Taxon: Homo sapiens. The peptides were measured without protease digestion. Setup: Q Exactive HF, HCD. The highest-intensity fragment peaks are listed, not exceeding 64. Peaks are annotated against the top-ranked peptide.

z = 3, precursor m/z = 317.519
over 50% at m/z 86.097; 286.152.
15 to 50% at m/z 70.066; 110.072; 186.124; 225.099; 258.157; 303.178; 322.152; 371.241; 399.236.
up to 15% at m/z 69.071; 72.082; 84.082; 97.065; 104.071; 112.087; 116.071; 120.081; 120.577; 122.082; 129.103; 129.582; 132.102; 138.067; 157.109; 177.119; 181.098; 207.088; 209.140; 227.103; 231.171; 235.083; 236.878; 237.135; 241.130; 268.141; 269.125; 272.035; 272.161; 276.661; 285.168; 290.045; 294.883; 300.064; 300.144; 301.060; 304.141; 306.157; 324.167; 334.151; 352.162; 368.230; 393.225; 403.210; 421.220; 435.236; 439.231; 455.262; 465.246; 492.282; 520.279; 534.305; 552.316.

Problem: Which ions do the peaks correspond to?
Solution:
| m/z | ion |
|---|---|
| 70.066 | imm. P |
| 72.082 | imm. V |
| 86.097 | imm. L/I |
| 110.072 | imm. H |
| 112.087 | imm. R-NH3 |
| 132.102 | y1 |
| 207.088 | int SH-H2O |
| 209.140 | int HV-CO |
| 225.099 | int SH |
| 231.171 | y2 |
| 237.135 | int HV |
| 258.157 | a2 |
| 268.141 | b2-H2O |
| 269.125 | b2-NH3 |
| 276.661 | y5++ |
| 286.152 | b2 |
| 304.141 | int PSH-H2O |
| 306.157 | int SHV-H2O |
| 322.152 | int PSH |
| 324.167 | int SHV |
| 368.230 | y3 |
| 371.241 | a3 |
| 399.236 | b3 |
| 421.220 | int PSHV |
| 435.236 | int IPSH |
| 455.262 | y4 |
| 534.305 | y5-H2O |
| 552.316 | y5 |

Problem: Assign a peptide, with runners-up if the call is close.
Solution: REIPSHVL
Posterior probability: 99%

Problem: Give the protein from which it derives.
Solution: Elongin-C (ELOC, Q15369), residues 63 to 70.

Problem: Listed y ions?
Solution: y1, y2, y3, y4 and y5.